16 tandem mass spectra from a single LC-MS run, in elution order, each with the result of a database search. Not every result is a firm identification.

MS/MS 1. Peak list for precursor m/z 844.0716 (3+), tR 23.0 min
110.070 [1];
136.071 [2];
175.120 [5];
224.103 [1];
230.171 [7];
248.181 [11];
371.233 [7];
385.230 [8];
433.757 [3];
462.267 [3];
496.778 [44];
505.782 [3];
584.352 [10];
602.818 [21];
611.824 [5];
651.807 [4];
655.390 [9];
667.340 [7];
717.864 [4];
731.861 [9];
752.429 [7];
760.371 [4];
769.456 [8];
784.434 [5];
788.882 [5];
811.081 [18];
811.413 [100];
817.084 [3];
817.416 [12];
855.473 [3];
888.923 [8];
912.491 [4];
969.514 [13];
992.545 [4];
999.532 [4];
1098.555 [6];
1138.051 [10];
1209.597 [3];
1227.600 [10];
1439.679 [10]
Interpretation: [+229.1629]-QRSPAPGS[+79.9663]PDEEGGAEAPAAGIR via the M+1 peak
Est. probability: 0.98
Next best: none
Species: Homo sapiens
Fragment ions:
y1: 175.120
whole tag: 230.171
b5(2+): 385.230
b6(2+): 433.757
b7(2+): 462.267
b8-H3PO4(2+): 496.778
y6: 584.352
b10-H3PO4(2+): 602.818
b10(2+): 651.807
y7: 655.390
b11-H3PO4(2+): 667.340
b12-H3PO4(2+): 731.861
b5-NH3: 752.429
b13-H3PO4(2+): 760.371
b5: 769.456
y8: 784.434
b14-H3PO4(2+): 788.882
prec-H3PO4(3+): 811.081
prec-H3PO4(3+)+i: 811.413
y9: 855.473
b16-H3PO4(2+): 888.923
y10: 912.491
y11: 969.514
b8-H3PO4: 992.545
y12: 1098.555
y13-H2O: 1209.597
y13: 1227.600
y15: 1439.679

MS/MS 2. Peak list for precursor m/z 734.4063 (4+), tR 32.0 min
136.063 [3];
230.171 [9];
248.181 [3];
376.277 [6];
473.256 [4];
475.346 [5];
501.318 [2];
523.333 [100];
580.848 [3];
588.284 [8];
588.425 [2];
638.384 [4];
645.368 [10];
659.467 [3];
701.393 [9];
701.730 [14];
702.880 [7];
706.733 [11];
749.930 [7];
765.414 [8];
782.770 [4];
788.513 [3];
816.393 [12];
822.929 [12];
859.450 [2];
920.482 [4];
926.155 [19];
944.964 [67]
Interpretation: [+229.1629]-QDDIDLQK[+229.1629]DDEDTREALVK[+229.1629] via the M+1 peak
Est. probability: 0.90
Next best: none
Species: Homo sapiens
Fragment ions:
whole tag: 230.171
y1: 376.277
b2: 473.256
y2: 475.346
y7(2+): 523.333
y8(2+): 580.848
b3: 588.284
y3: 588.425
y9(2+): 645.368
y4: 659.467
y10(2+): 702.880
y14(3+): 706.733
b9(2+): 765.414
y16(3+): 782.770
y5: 788.513
b5: 816.393
b10(2+): 822.929
y18(3+): 859.450
b12(2+): 944.964

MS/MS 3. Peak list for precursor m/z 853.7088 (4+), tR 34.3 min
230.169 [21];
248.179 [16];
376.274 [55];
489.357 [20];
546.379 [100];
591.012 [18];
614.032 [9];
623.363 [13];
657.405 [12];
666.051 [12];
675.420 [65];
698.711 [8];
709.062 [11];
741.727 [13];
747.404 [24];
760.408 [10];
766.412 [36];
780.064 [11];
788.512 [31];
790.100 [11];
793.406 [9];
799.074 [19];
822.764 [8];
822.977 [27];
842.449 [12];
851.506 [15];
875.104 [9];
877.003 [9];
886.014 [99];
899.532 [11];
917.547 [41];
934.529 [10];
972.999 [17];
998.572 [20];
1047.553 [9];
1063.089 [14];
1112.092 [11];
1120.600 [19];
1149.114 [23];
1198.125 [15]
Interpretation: [+229.1629]-K[+229.1629]IK[+229.1629]NENTEGS[+79.9663]PQEDGVELEGLK[+229.1629] via the M+1 peak
Est. probability: 0.98
Next best: none
Species: Homo sapiens
Fragment ions:
whole tag: 230.169
y1: 376.274
y2: 489.357
y3: 546.379
y4-H2O: 657.405
y4: 675.420
b12(3+): 698.711
b13(3+): 741.727
b14(3+): 780.064
y5: 788.512
b15(3+): 799.074
b9(2+): 851.506
b17(3+): 875.104
b10-H3PO4(2+): 886.014
y6-H2O: 899.532
y6: 917.547
b11-H3PO4(2+): 934.529
b12-H3PO4(2+): 998.572
b12(2+): 1047.553
b13-H3PO4(2+): 1063.089
b13(2+): 1112.092
b14-H3PO4(2+): 1120.600
b15-H3PO4(2+): 1149.114

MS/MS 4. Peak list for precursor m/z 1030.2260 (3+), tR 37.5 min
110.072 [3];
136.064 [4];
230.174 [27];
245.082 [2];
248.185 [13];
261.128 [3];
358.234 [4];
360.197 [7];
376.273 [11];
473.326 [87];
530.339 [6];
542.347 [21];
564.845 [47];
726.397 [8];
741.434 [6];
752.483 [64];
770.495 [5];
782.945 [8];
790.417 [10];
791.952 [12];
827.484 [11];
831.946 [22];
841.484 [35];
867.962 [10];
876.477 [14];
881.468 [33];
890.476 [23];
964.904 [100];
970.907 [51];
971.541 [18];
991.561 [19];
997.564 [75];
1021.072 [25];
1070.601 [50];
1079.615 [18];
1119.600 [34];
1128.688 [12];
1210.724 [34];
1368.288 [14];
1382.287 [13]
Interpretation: [+229.1629]-QSTK[+229.1629]RS[+79.9663]PQQTVPYVVPLS[+79.9663]PK[+229.1629] via the M+1 peak
Est. probability: 0.95
Next best: none
Species: Homo sapiens
Fragment ions:
y1: 376.273
y2: 473.326
b5(2+): 530.339
y3-H3PO4: 542.347
b6-H3PO4(2+): 564.845
b9-H3PO4(2+): 741.434
y5-H3PO4: 752.483
b9(2+): 790.417
b10-H3PO4(2+): 791.952
b11-H3PO4(2+): 841.484
b11-H2O(2+): 881.468
b11(2+): 890.476
b13-H3PO4(2+): 971.541
b14-H3PO4(2+): 1021.072
b15(2+): 1119.600
b6-H3PO4: 1128.688
y9-H3PO4: 1210.724

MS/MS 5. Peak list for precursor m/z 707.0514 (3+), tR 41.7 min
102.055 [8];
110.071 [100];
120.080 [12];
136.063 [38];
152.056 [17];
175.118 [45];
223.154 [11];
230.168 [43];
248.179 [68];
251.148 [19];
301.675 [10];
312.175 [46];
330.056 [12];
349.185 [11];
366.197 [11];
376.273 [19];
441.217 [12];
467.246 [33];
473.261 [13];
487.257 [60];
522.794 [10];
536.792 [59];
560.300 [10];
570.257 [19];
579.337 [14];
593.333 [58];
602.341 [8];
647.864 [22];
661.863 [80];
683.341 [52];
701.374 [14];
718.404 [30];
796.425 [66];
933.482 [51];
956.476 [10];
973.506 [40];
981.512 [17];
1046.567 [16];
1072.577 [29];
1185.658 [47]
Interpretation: [+229.1629]-TRDELEVIHLIEEHR via the M+1 peak
Est. probability: 0.99
Next best: none
Species: Homo sapiens
Fragment ions:
imm(E): 102.055
imm(H): 110.071
y1: 175.118
IH-CO internal: 223.154
whole tag: 230.168
IH internal: 251.148
b3(2+): 301.675
y2: 312.175
b4(2+): 366.197
y3: 441.217
y7(2+): 467.246
b6(2+): 487.257
b7(2+): 536.792
y4: 570.257
b8(2+): 593.333
b3: 602.341
b9(2+): 661.863
y5: 683.341
b10(2+): 718.404
y6: 796.425
y7: 933.482
b6-NH3: 956.476
b6: 973.506
y8: 1046.567
b7: 1072.577
b8: 1185.658

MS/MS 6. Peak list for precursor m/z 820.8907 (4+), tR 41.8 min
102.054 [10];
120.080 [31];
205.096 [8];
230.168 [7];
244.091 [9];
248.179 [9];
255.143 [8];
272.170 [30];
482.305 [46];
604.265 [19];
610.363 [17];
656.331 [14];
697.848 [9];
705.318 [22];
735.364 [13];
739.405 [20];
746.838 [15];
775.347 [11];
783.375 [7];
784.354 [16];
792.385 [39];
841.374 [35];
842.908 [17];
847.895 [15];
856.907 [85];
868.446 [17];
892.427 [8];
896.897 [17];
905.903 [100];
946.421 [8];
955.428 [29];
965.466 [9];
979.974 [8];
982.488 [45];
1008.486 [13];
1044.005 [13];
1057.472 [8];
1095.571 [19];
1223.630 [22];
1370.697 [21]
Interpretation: [+229.1629]-VRHFS[+79.9663]QSEETGNEVFGALNEEQPLPR via the M+1 peak
Est. probability: 0.55
Next best: [+229.1629]-VRHFSQS[+79.9663]EETGNEVFGALNEEQPLPR via the M+1 peak (0.45)
Same sequence; the site is what is uncertain.
Species: Homo sapiens
Fragment ions (top candidate):
imm(E): 102.054
imm(F): 120.080
FG internal: 205.096
whole tag: 230.168
NE internal: 244.091
y2-NH3: 255.143
y2: 272.170
y4: 482.305
b13(3+): 604.265
y5: 610.363
b9-H3PO4(2+): 656.331
b9(2+): 705.318
b11-H3PO4(2+): 735.364
y6: 739.405
b10-H2O(2+): 746.838
b11-H2O(2+): 775.347
b11(2+): 784.354
b12-H3PO4(2+): 792.385
b12(2+): 841.374
b13-H3PO4(2+): 856.907
y7: 868.446
b13-H2O(2+): 896.897
b13(2+): 905.903
b14-H2O(2+): 946.421
b14(2+): 955.428
y8-NH3: 965.466
b15-H3PO4(2+): 979.974
y8: 982.488
b16-H3PO4(2+): 1008.486
b17-H3PO4(2+): 1044.005
b16(2+): 1057.472
y9: 1095.571
y11: 1223.630
y12: 1370.697

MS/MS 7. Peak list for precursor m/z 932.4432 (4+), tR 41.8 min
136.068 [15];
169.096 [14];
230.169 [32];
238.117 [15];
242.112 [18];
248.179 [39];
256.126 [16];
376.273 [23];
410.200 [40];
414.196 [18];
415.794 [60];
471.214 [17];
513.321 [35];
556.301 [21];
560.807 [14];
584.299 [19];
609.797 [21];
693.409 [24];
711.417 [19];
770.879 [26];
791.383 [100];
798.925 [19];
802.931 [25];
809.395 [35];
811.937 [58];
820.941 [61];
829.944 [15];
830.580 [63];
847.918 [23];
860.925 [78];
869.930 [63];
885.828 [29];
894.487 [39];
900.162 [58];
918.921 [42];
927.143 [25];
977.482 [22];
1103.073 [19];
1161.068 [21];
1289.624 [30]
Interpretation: [+229.1629]-TLS[+79.9663]PTPASATAPTSQGIPTS[+79.9663]DEES[+79.9663]TPK[+229.1629]K[+229.1629]
Est. probability: 0.60
Next best: [+229.1629]-TLS[+79.9663]PTPASATAPTSQGIPTSDEES[+79.9663]T[+79.9663]PK[+229.1629]K[+229.1629] (0.10)
Same sequence; the site is what is uncertain.
Fragment ions (top candidate):
whole tag: 230.169
PAS-H2O internal: 238.117
PAS internal: 256.126
y1: 376.273
PTSQ internal: 414.196
y3(2+): 415.794
PTSQG internal: 471.214
b3-H3PO4: 513.321
PTSQGI internal: 584.299
b5-H3PO4: 711.417
y9-H3PO4(2+): 770.879
b5-H2O: 791.383
b5: 809.395
y3: 830.580
y11-H3PO4(2+): 869.930
y11(2+): 918.921
b7: 977.482
b11-H2O: 1289.624

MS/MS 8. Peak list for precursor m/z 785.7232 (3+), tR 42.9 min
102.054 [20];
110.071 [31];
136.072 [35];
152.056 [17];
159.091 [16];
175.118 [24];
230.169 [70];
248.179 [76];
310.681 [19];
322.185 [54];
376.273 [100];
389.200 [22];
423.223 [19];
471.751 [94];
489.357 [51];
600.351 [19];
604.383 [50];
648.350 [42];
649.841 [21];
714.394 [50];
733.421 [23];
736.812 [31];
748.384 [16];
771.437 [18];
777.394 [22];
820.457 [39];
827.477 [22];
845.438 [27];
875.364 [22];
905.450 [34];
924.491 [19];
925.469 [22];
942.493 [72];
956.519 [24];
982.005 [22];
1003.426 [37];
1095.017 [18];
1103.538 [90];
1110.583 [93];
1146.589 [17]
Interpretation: [+229.1629]-SYS[+79.9663]VEQLQPAPPGLTSQSR via the M+1 peak
Est. probability: 0.65
Next best: [+229.1629]-S[+79.9663]YSVEQLQPAPPGLTSQSR via the M+1 peak (0.25)
Same sequence; the site is what is uncertain.
Species: Homo sapiens
Fragment ions (top candidate):
imm(E): 102.054
y1: 175.118
whole tag: 230.169
y8(2+): 423.223
y9(2+): 471.751
b4-H3PO4: 648.350
y7: 748.384
b5-H3PO4: 777.394
y8: 845.438
b5: 875.364
b6-H3PO4: 905.450
y9-H2O: 924.491
y9-NH3: 925.469
y9: 942.493
b6: 1003.426
y11: 1110.583
b8-H3PO4: 1146.589

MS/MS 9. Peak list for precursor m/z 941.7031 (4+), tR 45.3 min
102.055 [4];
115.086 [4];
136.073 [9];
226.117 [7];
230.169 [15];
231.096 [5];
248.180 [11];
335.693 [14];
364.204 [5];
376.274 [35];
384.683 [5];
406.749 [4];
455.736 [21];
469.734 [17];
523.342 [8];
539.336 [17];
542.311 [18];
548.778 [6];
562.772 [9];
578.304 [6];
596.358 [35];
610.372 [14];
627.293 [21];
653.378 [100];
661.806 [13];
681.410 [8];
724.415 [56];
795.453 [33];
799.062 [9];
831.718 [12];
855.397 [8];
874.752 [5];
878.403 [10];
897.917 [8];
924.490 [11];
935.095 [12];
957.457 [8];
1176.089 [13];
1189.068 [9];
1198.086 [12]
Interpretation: [+229.1629]-T[+79.9663]RNSGIWESPELDRNLAEDASSTEAAGGYK[+229.1629] via the M+1 peak
Est. probability: 0.55
Next best: [+229.1629]-TRNS[+79.9663]GIWESPELDRNLAEDASSTEAAGGYK[+229.1629] via the M+1 peak (0.40)
Same sequence; the site is what is uncertain.
Species: Homo sapiens
Fragment ions (top candidate):
imm(E): 102.055
imm(Y): 136.073
whole tag: 230.169
TE internal: 231.096
b4-H3PO4(2+): 335.693
b5-H3PO4(2+): 364.204
y1: 376.274
b4(2+): 384.683
b6(2+): 469.734
y2: 539.336
b7(2+): 562.772
b8-H3PO4(2+): 578.304
y3: 596.358
b8(2+): 627.293
y4: 653.378
b9-H2O(2+): 661.806
y5: 724.415
y6: 795.453
b19(3+): 831.718
b20(3+): 855.397
b13(2+): 897.917
y7: 924.490
b19-H3PO4(2+): 1198.086

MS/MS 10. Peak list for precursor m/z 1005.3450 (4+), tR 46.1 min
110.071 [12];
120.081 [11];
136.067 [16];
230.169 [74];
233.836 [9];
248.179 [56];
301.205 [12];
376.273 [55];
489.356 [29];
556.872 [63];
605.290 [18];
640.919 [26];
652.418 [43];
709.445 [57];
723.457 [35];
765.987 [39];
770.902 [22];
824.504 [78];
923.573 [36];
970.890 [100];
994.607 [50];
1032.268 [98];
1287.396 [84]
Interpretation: [+229.1629]-ALEVIK[+229.1629]PAHILQEK[+229.1629]EEQHQLAVTAYLK[+229.1629] via the M+2 peak
Est. probability: 0.65
Next best: [+229.1629]-ALEVIK[+229.1629]PAHILQEK[+229.1629]EEQ[+0.9840]HQLAVTAYLK[+229.1629] via the M+1 peak (0.10); [+229.1629]-ALEVIK[+229.1629]PAHILQ[+0.9840]EK[+229.1629]EEQHQLAVTAYLK[+229.1629] via the M+1 peak (0.10); [+229.1629]-ALEVIK[+229.1629]PAHILQEK[+229.1629]EEQHQ[+0.9840]LAVTAYLK[+229.1629] via the M+1 peak (0.10)
Either deamidation, or the instrument picked a heavier isotope.
Species: Homo sapiens
Fragment ions (top candidate):
imm(H): 110.071
whole tag: 230.169
b1: 301.205
y1: 376.273
y2: 489.356
b6(2+): 556.872
b8(2+): 640.919
y3: 652.418
b9(2+): 709.445
y4: 723.457
b10(2+): 765.987
y5: 824.504
y6: 923.573
y7: 994.607

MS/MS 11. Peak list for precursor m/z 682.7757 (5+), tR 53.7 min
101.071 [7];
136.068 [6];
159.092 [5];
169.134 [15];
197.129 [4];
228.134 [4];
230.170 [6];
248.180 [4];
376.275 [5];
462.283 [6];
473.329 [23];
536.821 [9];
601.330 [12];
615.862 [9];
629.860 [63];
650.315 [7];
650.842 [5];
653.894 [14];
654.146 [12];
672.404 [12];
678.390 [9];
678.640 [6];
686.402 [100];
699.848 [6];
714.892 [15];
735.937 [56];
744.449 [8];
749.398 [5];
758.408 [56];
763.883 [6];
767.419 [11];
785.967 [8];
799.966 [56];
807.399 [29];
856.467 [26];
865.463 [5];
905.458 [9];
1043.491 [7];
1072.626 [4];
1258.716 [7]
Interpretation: [+229.1629]-LIRPEYAWIVQPVSGAVYDRPGAS[+79.9663]PK[+229.1629] via the M+2 peak
Est. probability: 0.90
Next best: none
Species: Homo sapiens
Fragment ions:
imm(Q): 101.071
imm(W): 159.092
PV-CO internal: 169.134
PV internal: 197.129
VQ internal: 228.134
whole tag: 230.170
y1: 376.275
y7-H3PO4(2+): 462.283
y2: 473.329
b7(2+): 536.821
y9-H3PO4(2+): 601.330
b8(2+): 629.860
y9(2+): 650.315
b9(2+): 686.402
y10(2+): 699.848
y12-H3PO4(2+): 714.892
b10(2+): 735.937
y13-H3PO4(2+): 758.408
y12(2+): 763.883
b11(2+): 799.966
y13(2+): 807.399
y15-H3PO4(2+): 856.467
y15(2+): 905.458
b7: 1072.626
b8: 1258.716

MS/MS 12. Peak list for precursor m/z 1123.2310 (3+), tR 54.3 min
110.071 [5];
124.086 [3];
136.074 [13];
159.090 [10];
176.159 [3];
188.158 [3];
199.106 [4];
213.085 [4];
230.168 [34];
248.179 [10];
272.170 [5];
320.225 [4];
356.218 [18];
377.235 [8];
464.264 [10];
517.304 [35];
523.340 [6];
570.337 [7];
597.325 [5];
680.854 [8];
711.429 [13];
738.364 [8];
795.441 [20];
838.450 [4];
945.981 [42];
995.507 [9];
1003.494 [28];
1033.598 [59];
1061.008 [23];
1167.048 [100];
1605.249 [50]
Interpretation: [+229.1629]-FSPK[+229.1629]DPDDDK[+229.1629]FFQSAMSIC[+57.0215]SSLR via the M+2 peak
Est. probability: 0.90
Next best: none
Species: Homo sapiens
Fragment ions:
DP internal: 213.085
whole tag: 230.168
b1: 377.235
b2: 464.264
b5(2+): 517.304
PK[+229.1629]D internal: 570.337
b8(2+): 680.854
b9(2+): 738.364
y14(2+): 945.981
y15(2+): 1003.494
b5: 1033.598
y16(2+): 1061.008
y18(2+): 1167.048

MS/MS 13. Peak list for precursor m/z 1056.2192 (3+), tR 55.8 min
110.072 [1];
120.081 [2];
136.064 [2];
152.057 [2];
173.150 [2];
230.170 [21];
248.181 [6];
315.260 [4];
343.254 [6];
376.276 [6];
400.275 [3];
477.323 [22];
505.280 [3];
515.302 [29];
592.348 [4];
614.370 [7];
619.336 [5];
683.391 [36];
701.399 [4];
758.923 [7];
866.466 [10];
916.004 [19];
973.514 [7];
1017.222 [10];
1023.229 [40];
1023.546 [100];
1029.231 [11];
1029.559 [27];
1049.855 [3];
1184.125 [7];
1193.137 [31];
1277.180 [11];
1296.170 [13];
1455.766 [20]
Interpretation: [+229.1629]-LGDVS[+79.9663]PTQIDVSQFGSFK[+229.1629]EDTK[+229.1629] via the M+1 peak
Est. probability: 0.75
Next best: [+229.1629]-LGDVSPT[+79.9663]QIDVSQFGSFK[+229.1629]EDTK[+229.1629] via the M+1 peak (0.25)
Same sequence; the site is what is uncertain.
Species: Homo sapiens
Fragment ions (top candidate):
imm(F): 120.081
whole tag: 230.170
a1: 315.260
b1: 343.254
y1: 376.276
b2: 400.275
y2: 477.323
b3: 515.302
y3: 592.348
b4: 614.370
b5-H3PO4: 683.391
y9(2+): 758.923
y11(2+): 866.466
y12(2+): 916.004
y13(2+): 973.514
prec-H3PO4(3+): 1023.229
y17-H2O(2+): 1184.125
y17(2+): 1193.137
y19-H3PO4(2+): 1277.180
b20-H3PO4(2+): 1296.170

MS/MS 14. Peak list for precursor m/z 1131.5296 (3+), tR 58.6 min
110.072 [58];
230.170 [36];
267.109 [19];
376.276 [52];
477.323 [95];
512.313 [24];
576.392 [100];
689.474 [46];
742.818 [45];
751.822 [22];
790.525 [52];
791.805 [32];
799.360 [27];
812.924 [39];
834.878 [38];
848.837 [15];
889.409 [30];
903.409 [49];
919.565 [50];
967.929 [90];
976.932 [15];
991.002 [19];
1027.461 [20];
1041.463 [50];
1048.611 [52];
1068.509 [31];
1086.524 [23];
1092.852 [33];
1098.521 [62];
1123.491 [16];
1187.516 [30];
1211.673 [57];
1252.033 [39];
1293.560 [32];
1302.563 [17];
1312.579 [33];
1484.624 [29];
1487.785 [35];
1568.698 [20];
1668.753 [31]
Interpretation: [+229.1629]-RGS[+79.9663]MFYDEDGDLAHEFYEETIVTK[+229.1629] via the M+2 peak
Est. probability: 0.99
Next best: none
Species: Homo sapiens
Fragment ions:
imm(H): 110.072
whole tag: 230.170
HE internal: 267.109
y1: 376.276
y2: 477.323
b3-H3PO4: 512.313
y3: 576.392
y4: 689.474
b11-H3PO4(2+): 742.818
y5: 790.525
b11(2+): 791.805
b12-H3PO4(2+): 799.360
y11(2+): 812.924
b13-H3PO4(2+): 834.878
b14-H3PO4(2+): 903.409
y6: 919.565
b15-H3PO4(2+): 967.929
y15(2+): 991.002
b16-H3PO4(2+): 1041.463
y7: 1048.611
b7-H3PO4: 1068.509
b18-H3PO4(2+): 1187.516
y8: 1211.673
b19-H3PO4(2+): 1252.033
b20-H3PO4(2+): 1302.563
b9-H3PO4: 1312.579
b11-H3PO4: 1484.624
y10: 1487.785
b13-H3PO4: 1668.753

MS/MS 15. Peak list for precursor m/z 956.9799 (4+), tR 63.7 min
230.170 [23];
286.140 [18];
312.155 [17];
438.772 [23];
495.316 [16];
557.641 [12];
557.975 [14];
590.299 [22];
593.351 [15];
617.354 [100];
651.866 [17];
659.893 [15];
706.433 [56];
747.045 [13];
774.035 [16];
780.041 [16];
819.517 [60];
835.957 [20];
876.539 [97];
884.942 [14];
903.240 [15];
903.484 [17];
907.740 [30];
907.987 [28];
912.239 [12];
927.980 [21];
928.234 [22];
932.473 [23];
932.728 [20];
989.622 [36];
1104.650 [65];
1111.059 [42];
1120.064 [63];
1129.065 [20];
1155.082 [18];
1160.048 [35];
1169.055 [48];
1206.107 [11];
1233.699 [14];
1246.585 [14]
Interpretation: [+229.1629]-LYSLLGIDLTAPSNNSS[+79.9663]PRDS[+79.9663]PC[+57.0215]K[+229.1629]ENK[+229.1629] via the M+1 peak
Est. probability: 0.80
Next best: [+229.1629]-LYSLLGIDLTAPS[+79.9663]NNSSPRDS[+79.9663]PC[+57.0215]K[+229.1629]ENK[+229.1629] via the M+1 peak (0.05)
Same sequence; the site is what is uncertain.
Species: Homo sapiens
Fragment ions (top candidate):
whole tag: 230.170
GID internal: 286.140
y10(3+): 590.299
b3: 593.351
y6(2+): 617.354
y7-H3PO4(2+): 651.866
b4: 706.433
b5: 819.517
y10-H3PO4(2+): 835.957
b6: 876.539
y10(2+): 884.942
b7: 989.622
b8: 1104.650
b19(2+): 1155.082
y16-H3PO4(2+): 1169.055
y6: 1233.699

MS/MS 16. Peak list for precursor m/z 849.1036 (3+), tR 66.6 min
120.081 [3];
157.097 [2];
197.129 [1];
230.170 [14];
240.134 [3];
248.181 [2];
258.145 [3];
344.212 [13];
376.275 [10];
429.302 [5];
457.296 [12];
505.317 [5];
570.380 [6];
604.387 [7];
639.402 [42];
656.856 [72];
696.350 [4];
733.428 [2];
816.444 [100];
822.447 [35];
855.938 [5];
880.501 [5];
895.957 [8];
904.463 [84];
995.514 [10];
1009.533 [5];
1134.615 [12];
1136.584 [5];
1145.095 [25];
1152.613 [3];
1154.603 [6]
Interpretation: [+229.1629]-NIIS[+79.9663]PPWDFREFEVEK[+229.1629] via the M+1 peak
Est. probability: 0.99
Next best: none
Species: Homo sapiens
Fragment ions:
imm(F): 120.081
whole tag: 230.170
b1: 344.212
y1: 376.275
a2: 429.302
b2: 457.296
y2: 505.317
b3: 570.380
y3: 604.387
b4-H3PO4: 639.402
y8(2+): 656.856
y4: 733.428
y11(2+): 855.938
y5: 880.501
y12-NH3(2+): 895.957
y12(2+): 904.463
y14-H3PO4(2+): 995.514
y6: 1009.533
b8-H3PO4: 1134.615

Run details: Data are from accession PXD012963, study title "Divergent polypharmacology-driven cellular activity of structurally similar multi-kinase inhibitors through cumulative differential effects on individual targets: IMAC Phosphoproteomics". Sample species: Homo sapiens. Sample details: strain: NCI-H1155; material: cells; health: lung cancer cell line; dose: 1 µM; time: 3 h; extract: IMAC phosphopeptide enrichment; tmt channels: DMSO vehicle, foretinib, cabozantinib (duplicates each). Digestion: trypsin. The data come from Q Exactive.